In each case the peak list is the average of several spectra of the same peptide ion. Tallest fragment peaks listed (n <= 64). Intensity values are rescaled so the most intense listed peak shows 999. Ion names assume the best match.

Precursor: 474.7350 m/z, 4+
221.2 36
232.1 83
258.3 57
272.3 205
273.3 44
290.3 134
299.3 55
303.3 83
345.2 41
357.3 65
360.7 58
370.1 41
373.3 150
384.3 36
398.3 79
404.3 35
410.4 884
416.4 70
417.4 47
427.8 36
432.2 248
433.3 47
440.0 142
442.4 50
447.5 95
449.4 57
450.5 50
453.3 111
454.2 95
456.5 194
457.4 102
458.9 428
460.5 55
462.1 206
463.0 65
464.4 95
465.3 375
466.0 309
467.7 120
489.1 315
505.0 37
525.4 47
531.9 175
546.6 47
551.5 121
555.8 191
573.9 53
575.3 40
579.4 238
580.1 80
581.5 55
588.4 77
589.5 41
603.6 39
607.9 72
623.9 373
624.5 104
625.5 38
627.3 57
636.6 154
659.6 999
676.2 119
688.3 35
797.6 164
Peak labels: 232.1 y2 +GR, 303.3 y3 +A, 432.2 y4 +E, 290.3 y5^2+ +M[+15.9949], 551.5 y10^2+, 607.9 y11^2+ +I, 636.6 y12^2+ +G, 588.4 b10^2+, 623.9 b11^2+ +A, 659.6 b12^2+ +A, 440.0 b12^3+, 489.1 b13^3+ +M[+15.9949], 797.6 b14^2+ +E, 555.8 b15^3+ +A, 579.4 y5 or b10-18^2+, 433.3 y4 isotope
Sequence: LHQVFGIEHNAAM[+15.9949]EAGR [very high, 99%]
Modified residues: oxidation on M13; Elemental formula: C81H126N26O25S; Theoretical neutral mass: 1894.9108 Da

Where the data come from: Organism of origin: Schizosaccharomyces pombe. The spectra were recorded with CID fragmentation. Fragment m/z values are accurate only to about 0.5.